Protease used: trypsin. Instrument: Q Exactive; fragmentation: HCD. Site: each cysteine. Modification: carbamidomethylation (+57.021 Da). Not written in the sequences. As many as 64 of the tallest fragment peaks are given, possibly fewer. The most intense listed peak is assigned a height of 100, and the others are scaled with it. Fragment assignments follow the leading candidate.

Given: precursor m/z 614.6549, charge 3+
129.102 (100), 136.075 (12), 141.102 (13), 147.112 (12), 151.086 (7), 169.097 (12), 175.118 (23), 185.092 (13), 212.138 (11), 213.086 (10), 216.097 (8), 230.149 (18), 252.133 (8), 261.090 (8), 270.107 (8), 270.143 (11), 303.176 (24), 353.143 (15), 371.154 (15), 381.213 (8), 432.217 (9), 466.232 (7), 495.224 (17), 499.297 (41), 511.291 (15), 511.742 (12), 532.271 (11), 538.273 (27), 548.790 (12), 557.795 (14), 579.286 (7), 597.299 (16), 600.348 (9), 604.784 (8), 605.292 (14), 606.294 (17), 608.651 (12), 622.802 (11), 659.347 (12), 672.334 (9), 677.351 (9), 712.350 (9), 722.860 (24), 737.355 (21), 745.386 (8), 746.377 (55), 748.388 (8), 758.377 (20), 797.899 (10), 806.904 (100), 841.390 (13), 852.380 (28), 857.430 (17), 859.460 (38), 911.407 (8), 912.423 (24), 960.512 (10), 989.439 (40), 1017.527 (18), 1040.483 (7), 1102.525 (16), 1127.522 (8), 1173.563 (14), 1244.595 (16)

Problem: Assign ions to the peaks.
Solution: 175.118 (y1); 303.176 (y2); 432.217 (y3); 579.286 (y4); 737.355 (y6); 852.380 (y7); 989.439 (y8); 495.224 (y8^2); 1102.525 (y9); 1173.563 (y10); 1244.595 (y11); 622.802 (y11^2); 672.334 (y12^2); 722.860 (y13^2); 758.377 (y14^2); 806.904 (y15^2); 538.273 (y15^3); 857.430 (y16^2); 230.149 (b2); 797.899 (y15-H2O^2); 212.138 (b2-H2O); 381.213 (b4-NH3); 608.651 (parent-H2O^3); 141.102 (int. PA-CO); 169.097 (int. PA); 252.133 (int. TPA-H2O); 270.143 (int. TPA)

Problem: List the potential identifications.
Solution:
- KTPATVAAIHDSAFEQR (confidence 99%)